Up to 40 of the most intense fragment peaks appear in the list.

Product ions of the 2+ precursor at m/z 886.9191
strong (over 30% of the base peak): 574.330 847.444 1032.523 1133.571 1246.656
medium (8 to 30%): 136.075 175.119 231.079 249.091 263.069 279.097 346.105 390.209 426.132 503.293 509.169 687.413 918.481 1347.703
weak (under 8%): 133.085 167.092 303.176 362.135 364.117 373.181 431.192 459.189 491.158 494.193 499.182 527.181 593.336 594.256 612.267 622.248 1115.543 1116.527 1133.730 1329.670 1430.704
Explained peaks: Imm-Y at 136.075, y1 at 175.119, int. M(ox)T-H2O at 231.079, int. M(ox)T at 249.091, int. DM(ox) at 263.069, b2 at 279.097, y2 at 303.176, int. DM(ox)T-H2O at 346.105, b3-CH4SO at 362.135, int. DM(ox)T at 364.117, y3-NH3 at 373.181, y3 at 390.209, b3 at 426.132, a4 at 499.182, y4 at 503.293, b4-H2O at 509.169, b4 at 527.181, y5 at 574.330, b5-H2O at 622.248, y6 at 687.413, y7 at 847.444, y8 at 918.481, y9 at 1032.523, y10 at 1133.571, y11 at 1246.656, y12 at 1347.703
ID: YDM(ox)TLTNAC(cam)IALSQR, probability 99%
Monoisotopic mass: 1771.8233 Da; Error: +0.2 ppm; Intensity explained: 89%; Protein's organism: Homo sapiens; Measured neutral mass: 1771.824 Da; Residues the ladder does not order: Y1-D2

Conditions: Organism: Homo sapiens. The sample: clinical group: histologically normal; time: adult; material: B cells; extract: basic reversed-phase peptide fractionation; method: basic reversed-phase fractionation, LTQ Orbitrap Elite; fraction: 17. The technique used to fragment the peptides was HCD.